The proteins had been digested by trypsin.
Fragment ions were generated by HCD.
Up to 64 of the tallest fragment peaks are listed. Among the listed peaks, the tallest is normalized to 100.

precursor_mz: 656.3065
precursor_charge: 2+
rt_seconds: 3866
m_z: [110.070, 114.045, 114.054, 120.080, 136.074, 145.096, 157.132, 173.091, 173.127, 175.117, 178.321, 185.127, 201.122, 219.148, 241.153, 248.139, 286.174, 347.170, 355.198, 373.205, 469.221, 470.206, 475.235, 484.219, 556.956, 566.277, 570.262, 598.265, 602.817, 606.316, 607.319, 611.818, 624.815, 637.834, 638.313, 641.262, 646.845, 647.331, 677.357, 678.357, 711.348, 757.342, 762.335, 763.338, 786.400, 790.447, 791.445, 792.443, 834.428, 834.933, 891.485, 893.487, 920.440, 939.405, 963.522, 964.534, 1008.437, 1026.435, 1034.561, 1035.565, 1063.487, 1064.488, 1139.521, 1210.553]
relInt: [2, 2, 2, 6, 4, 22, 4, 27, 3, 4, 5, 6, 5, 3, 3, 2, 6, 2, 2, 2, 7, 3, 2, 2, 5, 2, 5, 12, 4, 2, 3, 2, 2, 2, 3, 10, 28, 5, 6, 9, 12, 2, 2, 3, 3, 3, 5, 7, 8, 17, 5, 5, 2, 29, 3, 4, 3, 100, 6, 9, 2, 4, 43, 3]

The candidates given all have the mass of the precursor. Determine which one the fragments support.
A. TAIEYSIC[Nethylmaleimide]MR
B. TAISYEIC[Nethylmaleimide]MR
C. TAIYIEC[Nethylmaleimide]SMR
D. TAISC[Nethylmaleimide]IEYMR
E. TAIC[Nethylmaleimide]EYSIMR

D, namely TAISC[Nethylmaleimide]IEYMR. Tally of matched b and y ions: 7 for A, 10 for B, 7 for C, 13 for D and 7 for E.

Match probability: 99%
Identified fragments:
136.074  imm. Y
145.096  a2+
157.132  internal-AI-CO
173.091  b2+
173.127  internal-IS-CO
175.117  y1+
185.127  internal-AI
201.122  internal-IS
286.174  b3+
347.170  y5-H2O++
355.198  b4-H2O+
373.205  b4+
469.221  y3+
470.206  y6++
570.262  y8++
598.265  y4+
711.348  y5+
939.405  y6+
1008.437  y7-H2O+
1026.435  y7+
1139.521  y8+
1210.553  y9+